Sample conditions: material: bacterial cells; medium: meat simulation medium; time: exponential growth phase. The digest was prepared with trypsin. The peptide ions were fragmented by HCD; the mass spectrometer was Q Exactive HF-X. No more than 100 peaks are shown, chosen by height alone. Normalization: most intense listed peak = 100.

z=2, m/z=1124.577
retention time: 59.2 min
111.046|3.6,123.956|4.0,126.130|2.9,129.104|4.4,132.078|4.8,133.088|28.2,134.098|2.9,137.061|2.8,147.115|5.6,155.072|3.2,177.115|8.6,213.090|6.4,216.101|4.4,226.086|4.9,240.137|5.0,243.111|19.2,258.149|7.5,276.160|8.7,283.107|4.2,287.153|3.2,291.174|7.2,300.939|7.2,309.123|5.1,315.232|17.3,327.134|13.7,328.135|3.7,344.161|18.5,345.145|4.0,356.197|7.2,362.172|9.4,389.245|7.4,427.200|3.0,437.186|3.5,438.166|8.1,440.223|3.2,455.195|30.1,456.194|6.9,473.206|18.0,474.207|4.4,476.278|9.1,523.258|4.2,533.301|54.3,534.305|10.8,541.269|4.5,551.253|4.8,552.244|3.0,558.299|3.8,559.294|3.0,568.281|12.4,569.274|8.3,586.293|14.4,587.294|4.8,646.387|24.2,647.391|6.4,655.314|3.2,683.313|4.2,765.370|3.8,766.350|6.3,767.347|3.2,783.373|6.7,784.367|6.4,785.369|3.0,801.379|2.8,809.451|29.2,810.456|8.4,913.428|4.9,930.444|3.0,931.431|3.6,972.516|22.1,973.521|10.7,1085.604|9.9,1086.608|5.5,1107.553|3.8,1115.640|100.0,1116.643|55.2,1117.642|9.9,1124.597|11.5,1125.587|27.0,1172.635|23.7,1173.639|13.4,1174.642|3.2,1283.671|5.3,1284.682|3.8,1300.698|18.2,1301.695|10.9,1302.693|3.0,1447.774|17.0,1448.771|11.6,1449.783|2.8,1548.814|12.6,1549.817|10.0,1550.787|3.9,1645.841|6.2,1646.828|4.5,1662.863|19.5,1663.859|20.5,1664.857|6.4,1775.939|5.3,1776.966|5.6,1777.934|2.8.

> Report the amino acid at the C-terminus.
The residue is lysine (K).

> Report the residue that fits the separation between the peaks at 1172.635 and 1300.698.
Spacing 128.063 -> glutamine (Q), residue mass 128.059.

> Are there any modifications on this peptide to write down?
No.

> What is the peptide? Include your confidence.
  ETNQLNTFQSLYYIGSIEK: 0.99

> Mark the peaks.
mz,ion
147.115,y1
276.160,y2
389.245,y3
476.278,y4
533.301,y5
646.387,y6
809.451,y7
972.516,y8
1085.604,y9
1172.635,y10
1300.698,y11
1447.774,y12
1548.814,y13
1662.863,y14
1775.939,y15
345.145,b3
473.206,b4
586.293,b5
801.379,b7
129.104,y1-H2O
258.149,y2-H2O
1283.671,y11-NH3
1645.841,y14-NH3
213.090,b2-H2O
327.134,b3-H2O
455.195,b4-H2O
568.281,b5-H2O
683.313,b6-NH3
783.373,b7-H2O
930.444,b8-H2O
931.431,b8-NH3
558.299,a5
216.101,internal TN
243.111,internal NQ
344.161,internal TNQ
356.197,internal NQL
440.223,internal LYY
328.135,b3-H2O isotope
474.207,b4 isotope
534.305,y5 isotope
587.294,b5 isotope
647.391,y6 isotope
810.456,y7 isotope
973.521,y8 isotope
1086.608,y9 isotope
1173.639,y10 isotope
1174.642,y10 2nd isotope
1284.682,y11-NH3 isotope
1301.695,y11 isotope
1302.693,y11 2nd isotope
1448.771,y12 isotope
1449.783,y12 2nd isotope
1549.817,y13 isotope
1663.859,y14 isotope
1664.857,y14 2nd isotope